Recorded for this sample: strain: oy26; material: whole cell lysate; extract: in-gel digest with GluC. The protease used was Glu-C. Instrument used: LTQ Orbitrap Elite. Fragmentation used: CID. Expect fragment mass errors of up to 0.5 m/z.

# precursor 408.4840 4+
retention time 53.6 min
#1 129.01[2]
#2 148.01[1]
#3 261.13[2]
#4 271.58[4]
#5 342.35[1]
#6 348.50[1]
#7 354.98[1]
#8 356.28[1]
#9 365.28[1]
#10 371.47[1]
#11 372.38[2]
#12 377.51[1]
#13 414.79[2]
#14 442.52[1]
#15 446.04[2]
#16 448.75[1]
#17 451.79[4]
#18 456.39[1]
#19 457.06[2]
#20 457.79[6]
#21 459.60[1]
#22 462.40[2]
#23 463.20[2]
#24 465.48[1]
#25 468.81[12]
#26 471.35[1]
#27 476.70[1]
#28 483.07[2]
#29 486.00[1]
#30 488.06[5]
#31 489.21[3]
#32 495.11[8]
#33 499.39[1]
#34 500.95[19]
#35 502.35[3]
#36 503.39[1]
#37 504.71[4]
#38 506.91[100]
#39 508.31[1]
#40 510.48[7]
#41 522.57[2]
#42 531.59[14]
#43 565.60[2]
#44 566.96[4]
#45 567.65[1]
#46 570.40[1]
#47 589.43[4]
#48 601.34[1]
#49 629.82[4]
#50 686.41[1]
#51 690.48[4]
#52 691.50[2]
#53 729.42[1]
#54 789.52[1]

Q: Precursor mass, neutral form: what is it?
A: Applying (m/z − 1.00728) × 4 yields 1629.907 Da.

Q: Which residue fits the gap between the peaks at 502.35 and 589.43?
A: For a gap of 87.08, the match is serine (S), with residue mass 87.03.

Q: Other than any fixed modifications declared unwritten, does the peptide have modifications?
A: No.

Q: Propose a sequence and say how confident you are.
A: INRDASGKVTSLKLE (prob. 90%); else NRDASGKVTSLKLEL (prob. 5%)
The evidence is split between these peptides.

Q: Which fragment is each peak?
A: 261.13 is y2; 468.81 is y13^3; 488.06 is y9^2; 500.95 is y14-H2O^3; 502.35 is y4; 503.39 is y4 13C; 506.91 is y14^3; 531.59 is y10^2; 566.96 is y11^2; 589.43 is y5; 690.48 is y6; 691.50 is y6 13C

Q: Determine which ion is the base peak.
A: m/z 506.91 = y14^3; the last 14 residues (NRDASGKVTSLKLE), charge 3+.